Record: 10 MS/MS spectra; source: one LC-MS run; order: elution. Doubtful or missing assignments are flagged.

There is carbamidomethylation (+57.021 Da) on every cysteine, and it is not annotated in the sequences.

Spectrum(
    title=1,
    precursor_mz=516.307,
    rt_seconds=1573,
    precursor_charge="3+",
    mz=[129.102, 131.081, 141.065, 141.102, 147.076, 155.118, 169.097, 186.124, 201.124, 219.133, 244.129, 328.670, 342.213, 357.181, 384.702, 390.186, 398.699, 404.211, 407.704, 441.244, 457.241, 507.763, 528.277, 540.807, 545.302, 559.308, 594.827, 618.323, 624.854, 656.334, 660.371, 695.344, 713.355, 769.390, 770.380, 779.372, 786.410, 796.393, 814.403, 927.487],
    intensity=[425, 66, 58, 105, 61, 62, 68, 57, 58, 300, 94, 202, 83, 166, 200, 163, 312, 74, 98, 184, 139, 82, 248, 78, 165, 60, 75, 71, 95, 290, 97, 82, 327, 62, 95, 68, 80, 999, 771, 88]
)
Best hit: KVAPAPARPSGPSKAL (possible); alternatively KGLVLGPIHKNQKD (unlikely)
The evidence is split between these peptides.
Labelled peaks (best match):
141.102,b3-H2O²⁺
201.124,y4-NH3²⁺
540.807,y11²⁺
624.854,y13²⁺
660.371,y14²⁺

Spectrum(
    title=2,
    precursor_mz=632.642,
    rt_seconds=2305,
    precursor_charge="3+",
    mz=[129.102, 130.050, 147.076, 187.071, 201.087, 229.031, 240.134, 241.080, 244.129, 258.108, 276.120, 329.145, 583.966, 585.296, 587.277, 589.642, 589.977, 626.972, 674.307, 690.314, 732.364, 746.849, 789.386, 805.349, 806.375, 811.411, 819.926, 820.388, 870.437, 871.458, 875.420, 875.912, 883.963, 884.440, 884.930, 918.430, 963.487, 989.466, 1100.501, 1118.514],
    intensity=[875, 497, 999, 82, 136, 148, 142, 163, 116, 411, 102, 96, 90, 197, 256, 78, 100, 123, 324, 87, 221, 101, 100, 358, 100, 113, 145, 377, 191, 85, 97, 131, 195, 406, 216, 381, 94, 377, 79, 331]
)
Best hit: KQFLSETEKMSPEDRA (probable)
Intensity explained: 24% | Taxon: Homo sapiens
Labelled peaks:
240.134,b2-NH3
329.145,y6-NH3²⁺
587.277,y5
626.972,precursor-NH3³⁺
674.307,y6
690.314,y12²⁺
746.849,y13²⁺
805.349,y7
820.388,y14²⁺
875.420,y15-H2O²⁺
875.912,y15-NH3²⁺
963.487,b8
Another precursor seems to contribute: KQNDVFGEAEQ/2 at m/z 632.79, with y1 147.076, y2 276.120, b5 585.296, b6 732.364, b7 789.386, b8 918.430, b9 989.466, b10 1118.514

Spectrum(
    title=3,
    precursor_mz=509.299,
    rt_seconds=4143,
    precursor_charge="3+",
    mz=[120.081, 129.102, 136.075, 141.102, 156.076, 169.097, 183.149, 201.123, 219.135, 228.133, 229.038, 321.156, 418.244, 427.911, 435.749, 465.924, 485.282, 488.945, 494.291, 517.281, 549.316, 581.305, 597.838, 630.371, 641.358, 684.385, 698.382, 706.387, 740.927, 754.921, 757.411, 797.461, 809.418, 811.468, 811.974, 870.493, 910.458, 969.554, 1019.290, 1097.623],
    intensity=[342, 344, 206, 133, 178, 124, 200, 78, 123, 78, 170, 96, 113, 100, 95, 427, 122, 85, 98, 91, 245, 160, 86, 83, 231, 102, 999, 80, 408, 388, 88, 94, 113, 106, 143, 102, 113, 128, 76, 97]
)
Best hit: KKELEEIVQPIIS (confident)
Intensity explained: 21% | Taxon: Homo sapiens
Labelled peaks:
129.102,b2²⁺
201.123,y2-H2O
219.135,y2
435.749,b7²⁺
485.282,b8²⁺
549.316,b9²⁺
597.838,b10²⁺
757.411,b6
870.493,b7
969.554,b8
1097.623,b9

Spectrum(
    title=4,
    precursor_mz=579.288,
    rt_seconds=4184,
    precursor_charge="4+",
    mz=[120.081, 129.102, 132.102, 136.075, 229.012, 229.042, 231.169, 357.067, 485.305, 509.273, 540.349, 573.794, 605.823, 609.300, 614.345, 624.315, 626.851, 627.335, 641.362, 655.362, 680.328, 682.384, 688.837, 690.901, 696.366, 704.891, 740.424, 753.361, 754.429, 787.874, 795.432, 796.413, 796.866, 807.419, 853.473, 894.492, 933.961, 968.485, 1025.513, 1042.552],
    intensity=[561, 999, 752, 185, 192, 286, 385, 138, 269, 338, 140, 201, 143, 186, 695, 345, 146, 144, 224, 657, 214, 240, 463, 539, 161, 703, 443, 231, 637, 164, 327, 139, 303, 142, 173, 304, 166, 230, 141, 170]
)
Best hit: KAFDFLSEETEASLASRREQ (probable)
Intensity explained: 21% | Taxon: Homo sapiens
Labelled peaks:
120.081,imm(F)
509.273,y9²⁺
573.794,y10²⁺
609.300,b5
624.315,y11²⁺
680.328,y12-NH3²⁺
688.837,y12²⁺
753.361,y13²⁺
787.874,y14-H2O²⁺
Another precursor seems to contribute: KTVGVEPAADGKGVVVVI/3 at m/z 580.01, with y1 132.102, y2 231.169, b5 485.305, b6 614.345, b9 853.473, b11 1025.513

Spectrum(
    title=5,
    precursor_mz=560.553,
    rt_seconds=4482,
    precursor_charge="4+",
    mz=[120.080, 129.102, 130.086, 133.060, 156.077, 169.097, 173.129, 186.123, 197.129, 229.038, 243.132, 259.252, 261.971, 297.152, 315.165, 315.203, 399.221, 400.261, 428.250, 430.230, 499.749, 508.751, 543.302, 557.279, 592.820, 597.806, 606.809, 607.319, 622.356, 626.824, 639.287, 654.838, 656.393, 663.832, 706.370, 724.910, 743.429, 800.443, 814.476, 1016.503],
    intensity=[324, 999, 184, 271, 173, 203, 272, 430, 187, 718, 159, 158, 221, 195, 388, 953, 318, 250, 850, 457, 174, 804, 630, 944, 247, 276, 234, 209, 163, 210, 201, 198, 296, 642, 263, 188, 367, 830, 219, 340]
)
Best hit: KDTRSLGEEPVGGLGSLLDPAK (probable)
Intensity explained: 56% | Taxon: Homo sapiens
Labelled peaks:
129.102,y1-H2O
130.086,y1-NH3
169.097,PA internal
197.129,PV internal
315.165,GLGS internal
315.203,y3
430.230,y4
499.749,b9-H2O²⁺
508.751,b9²⁺
557.279,b10²⁺
597.806,b11-H2O²⁺
606.809,b11²⁺
654.838,b13-H2O²⁺
656.393,y6
663.832,b13²⁺
743.429,y7
800.443,y8
1016.503,b9

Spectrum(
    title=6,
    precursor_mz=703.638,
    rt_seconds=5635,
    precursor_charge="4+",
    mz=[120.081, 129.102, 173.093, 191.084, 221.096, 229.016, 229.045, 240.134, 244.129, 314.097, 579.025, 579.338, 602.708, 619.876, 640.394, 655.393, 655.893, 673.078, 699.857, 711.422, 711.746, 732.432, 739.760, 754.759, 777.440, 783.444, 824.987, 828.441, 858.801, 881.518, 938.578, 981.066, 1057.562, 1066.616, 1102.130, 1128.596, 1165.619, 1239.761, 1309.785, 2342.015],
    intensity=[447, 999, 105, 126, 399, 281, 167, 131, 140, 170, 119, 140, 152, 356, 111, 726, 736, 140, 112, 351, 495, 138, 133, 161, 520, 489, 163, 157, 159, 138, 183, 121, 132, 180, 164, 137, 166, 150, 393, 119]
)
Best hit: KELSDIALRIVAPGKGILAADESVGSMA (probable)
Intensity explained: 43% | Taxon: Homo sapiens
Labelled peaks:
221.096,y2
240.134,b2-H2O
244.129,SVG internal
619.876,b11²⁺
655.393,b12²⁺
655.893,b12²⁺+i
673.078,b20³⁺
711.422,b21³⁺
732.432,b14²⁺
783.444,b23³⁺
824.987,b16²⁺
1066.616,b21²⁺
1309.785,b12

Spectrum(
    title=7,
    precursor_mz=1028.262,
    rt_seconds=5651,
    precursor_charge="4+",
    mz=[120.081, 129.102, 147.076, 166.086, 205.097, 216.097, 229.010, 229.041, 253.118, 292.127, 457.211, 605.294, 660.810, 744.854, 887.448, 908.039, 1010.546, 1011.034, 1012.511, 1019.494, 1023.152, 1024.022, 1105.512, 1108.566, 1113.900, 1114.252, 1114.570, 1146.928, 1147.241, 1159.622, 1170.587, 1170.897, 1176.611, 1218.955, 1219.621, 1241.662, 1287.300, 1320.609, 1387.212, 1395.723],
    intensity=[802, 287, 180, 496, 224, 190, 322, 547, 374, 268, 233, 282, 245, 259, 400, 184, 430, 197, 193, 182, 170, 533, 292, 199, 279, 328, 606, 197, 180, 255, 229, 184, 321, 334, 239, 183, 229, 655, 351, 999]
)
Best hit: KKTDDVEAMSSQPALALDERKLGDVSPTQIDVSQFGSF (probable)
Intensity explained: 56% | Taxon: Homo sapiens
Labelled peaks:
120.081,imm(F)
129.102,b2²⁺
166.086,y1
205.097,FG internal
216.097,SQ internal
253.118,y2
292.127,y3-H2O
457.211,y4
660.810,b12²⁺
744.854,b14²⁺
887.448,b8
1024.022,precursor-NH3⁴⁺
1105.512,b10
1113.900,b31³⁺
1146.928,b32³⁺
1219.621,y22²⁺
1320.609,b12
1387.212,y26-NH3²⁺
1395.723,y26²⁺

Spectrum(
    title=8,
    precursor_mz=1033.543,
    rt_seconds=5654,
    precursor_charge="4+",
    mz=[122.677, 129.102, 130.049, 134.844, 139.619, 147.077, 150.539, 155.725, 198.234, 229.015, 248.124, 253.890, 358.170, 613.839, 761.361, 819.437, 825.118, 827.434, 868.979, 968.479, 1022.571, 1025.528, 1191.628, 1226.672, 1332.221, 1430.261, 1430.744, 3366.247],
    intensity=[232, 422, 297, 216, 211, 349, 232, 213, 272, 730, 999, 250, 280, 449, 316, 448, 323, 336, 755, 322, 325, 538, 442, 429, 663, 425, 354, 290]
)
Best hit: KDGVLTLANNVTPAKDVPPLSETEATPVPIKDMEIAQTQ (possible)
Labelled peaks:
130.049,y1-NH3
147.077,y1
248.124,y2
358.170,y3-H2O
613.839,b12²⁺
819.437,b16²⁺
868.979,b17²⁺
1022.571,b20²⁺
1226.672,b12

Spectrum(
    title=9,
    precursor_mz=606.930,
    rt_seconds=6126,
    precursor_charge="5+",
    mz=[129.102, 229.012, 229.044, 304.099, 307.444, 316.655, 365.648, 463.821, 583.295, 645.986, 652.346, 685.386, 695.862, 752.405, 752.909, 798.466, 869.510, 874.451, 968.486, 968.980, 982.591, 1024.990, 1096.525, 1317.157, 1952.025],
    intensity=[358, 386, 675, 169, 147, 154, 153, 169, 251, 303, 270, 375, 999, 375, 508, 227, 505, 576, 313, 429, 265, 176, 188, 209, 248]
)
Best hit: KSLQDIIAILGMDELSEEDKLTVSRAR (probable)
Intensity explained: 64% | Taxon: Homo sapiens
Labelled peaks:
583.295,y15³⁺
645.986,y17³⁺
652.346,y11²⁺
685.386,b6
695.862,y12²⁺
752.405,y13²⁺
752.909,y13²⁺+i
798.466,b7
869.510,b8
874.451,y15²⁺
968.486,y17²⁺
968.980,y17²⁺+i
982.591,b9

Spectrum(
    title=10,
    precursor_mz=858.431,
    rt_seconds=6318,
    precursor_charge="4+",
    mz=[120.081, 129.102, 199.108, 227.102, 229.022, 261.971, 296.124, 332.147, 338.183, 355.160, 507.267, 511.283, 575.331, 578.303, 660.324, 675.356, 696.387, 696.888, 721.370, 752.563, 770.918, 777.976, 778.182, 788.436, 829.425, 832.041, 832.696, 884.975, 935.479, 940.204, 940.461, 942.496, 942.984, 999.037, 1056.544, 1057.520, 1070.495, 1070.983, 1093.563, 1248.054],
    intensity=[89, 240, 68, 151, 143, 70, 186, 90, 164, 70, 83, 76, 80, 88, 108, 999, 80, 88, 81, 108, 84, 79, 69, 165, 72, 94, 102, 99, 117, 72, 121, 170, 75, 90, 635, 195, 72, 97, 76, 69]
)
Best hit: KLSEEELKQLENVLDDLDPESAM(ox)LPAGFRQ (probable)
Intensity explained: 59% | Taxon: Homo sapiens
Labelled peaks:
120.081,imm(F)
199.108,PE-CO internal
227.102,PE internal
338.183,y6²⁺
507.267,y4
578.303,y5
660.324,y12²⁺
675.356,y6
721.370,b12²⁺
770.918,b13²⁺
788.436,y7
829.425,b7
884.975,b15²⁺
935.479,y8
942.496,b16²⁺
999.037,b17²⁺
1056.544,b18²⁺
1093.563,y10

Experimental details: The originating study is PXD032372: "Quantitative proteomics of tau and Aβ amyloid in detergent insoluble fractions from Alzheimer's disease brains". Sample species: Homo sapiens. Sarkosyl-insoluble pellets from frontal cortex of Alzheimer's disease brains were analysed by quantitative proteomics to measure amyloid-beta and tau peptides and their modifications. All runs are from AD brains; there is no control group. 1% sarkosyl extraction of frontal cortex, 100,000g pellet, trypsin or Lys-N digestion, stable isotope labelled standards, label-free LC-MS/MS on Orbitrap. The sample: material: frontal cortex; clinical group: Alzheimer's disease. The peptides come from proteins digested with Lys-N. Instrument = Orbitrap Eclipse; fragmentation = HCD.